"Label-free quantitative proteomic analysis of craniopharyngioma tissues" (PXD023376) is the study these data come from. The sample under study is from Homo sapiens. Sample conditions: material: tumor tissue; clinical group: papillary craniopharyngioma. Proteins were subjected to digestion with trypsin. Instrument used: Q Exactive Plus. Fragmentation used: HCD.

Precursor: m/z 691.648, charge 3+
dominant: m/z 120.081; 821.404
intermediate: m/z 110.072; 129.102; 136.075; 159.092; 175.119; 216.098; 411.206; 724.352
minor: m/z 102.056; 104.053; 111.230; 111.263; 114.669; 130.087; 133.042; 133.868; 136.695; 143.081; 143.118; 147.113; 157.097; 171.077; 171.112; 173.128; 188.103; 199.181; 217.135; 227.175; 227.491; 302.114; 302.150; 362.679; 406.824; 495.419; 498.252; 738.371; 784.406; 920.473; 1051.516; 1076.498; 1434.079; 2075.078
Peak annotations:
y1 +R	175.119
y3 +WH	498.252
y5 +PE	724.352
y5(2+)	362.679
y6 +P	821.404
y6(2+)	411.206
y7 +V	920.473
y8 +M	1051.516
b2 +NT	216.098
a2	188.103
int. WD	302.114
Imm-E	102.056
Imm-M	104.053
Imm-H	110.072
Imm-F	120.081
Imm-W	159.092
Call: NTFWDVDGSMVPPEWHR
Match probability: 0.90
Monoisotopic mass: 2071.9210 Da
Cleavages seen: 7 of 16
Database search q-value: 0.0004
Protein's organism: Homo sapiens
Precursor neutral mass: 2071.922 Da